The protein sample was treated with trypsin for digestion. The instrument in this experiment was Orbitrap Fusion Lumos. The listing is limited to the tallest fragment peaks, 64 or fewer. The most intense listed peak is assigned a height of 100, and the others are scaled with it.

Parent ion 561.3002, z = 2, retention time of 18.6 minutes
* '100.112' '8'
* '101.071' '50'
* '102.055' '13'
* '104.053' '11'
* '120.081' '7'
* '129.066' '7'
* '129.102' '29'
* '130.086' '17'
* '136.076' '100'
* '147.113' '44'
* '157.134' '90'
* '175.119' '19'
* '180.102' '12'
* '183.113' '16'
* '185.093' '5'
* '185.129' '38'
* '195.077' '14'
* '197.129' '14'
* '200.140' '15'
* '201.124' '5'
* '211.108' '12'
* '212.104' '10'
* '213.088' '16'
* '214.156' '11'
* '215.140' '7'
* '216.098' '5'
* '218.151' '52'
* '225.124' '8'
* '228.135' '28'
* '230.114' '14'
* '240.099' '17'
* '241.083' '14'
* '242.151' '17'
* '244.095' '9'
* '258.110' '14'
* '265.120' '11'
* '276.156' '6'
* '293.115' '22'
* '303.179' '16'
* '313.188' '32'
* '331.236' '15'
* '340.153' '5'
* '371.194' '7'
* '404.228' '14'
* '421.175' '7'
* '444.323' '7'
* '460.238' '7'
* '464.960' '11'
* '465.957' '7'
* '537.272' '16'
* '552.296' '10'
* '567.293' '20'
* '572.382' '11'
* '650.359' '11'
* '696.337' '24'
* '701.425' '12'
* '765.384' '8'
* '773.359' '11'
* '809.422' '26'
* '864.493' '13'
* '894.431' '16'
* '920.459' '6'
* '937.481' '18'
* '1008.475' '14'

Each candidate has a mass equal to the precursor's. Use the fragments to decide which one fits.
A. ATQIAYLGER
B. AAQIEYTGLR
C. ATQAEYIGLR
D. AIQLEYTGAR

D

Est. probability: 0.99
Peak identities:
immonium Q 101.071
immonium E 102.055
immonium Y 136.076
a2+ 157.134
y1+ 175.119
b2+ 185.129
internal TGA-H2O 212.104
internal TGA 230.114
y3+ 303.179
b3+ 313.188
internal QLE 371.194
y4+ 404.228
y8-H2O++ 460.238
parent-H2O++ 552.296
y5+ 567.293
y6+ 696.337
y7+ 809.422
y8-NH3+ 920.459
y8+ 937.481
Probable co-eluting peptide: QEYEQLIAK, charge 2, m/z 561.30; its peaks: y1+ 147.113, y2+ 218.151, b2+ 258.110, y3+ 331.236, b3+ 421.175, y4+ 444.323, y5+ 572.382, y6+ 701.425, y7+ 864.493